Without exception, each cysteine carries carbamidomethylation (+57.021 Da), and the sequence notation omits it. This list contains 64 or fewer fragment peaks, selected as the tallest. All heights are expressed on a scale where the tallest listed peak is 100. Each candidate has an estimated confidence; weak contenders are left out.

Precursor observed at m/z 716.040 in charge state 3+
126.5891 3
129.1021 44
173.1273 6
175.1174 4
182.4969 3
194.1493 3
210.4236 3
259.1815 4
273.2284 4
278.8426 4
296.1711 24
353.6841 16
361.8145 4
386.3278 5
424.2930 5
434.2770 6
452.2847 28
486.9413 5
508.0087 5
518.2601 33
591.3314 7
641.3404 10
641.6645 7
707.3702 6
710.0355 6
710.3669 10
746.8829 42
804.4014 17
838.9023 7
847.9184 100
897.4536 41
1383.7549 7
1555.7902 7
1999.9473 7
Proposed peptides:
1. [-17.0265]-QLKVSDTKIDSIEDRYPR [90%]
Share of listed intensity explained: 73% | Bonds covered: 8 of 17 | From protein: FAS-associated death domain protein (FADD, Q13158) | Protein positions: 118-135 | Species: Homo sapiens
Peaks accounted for: 175.1174 -> y1; 591.3314 -> y4; 296.1711 -> y4(2+); 353.6841 -> y5(2+); 518.2601 -> y8(2+); 746.8829 -> y12(2+); 804.4014 -> y13(2+); 847.9184 -> y14(2+); 897.4536 -> y15(2+); 452.2847 -> b4; 1555.7902 -> b14; 838.9023 -> y14-H2O(2+); 434.2770 -> b4-H2O; 424.2930 -> a4; 710.0355 -> precursor-H2O(3+); 710.3669 -> precursor-NH3(3+)

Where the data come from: Taxonomy: Homo sapiens. The protease here was trypsin. The technique used to fragment the peptides was HCD.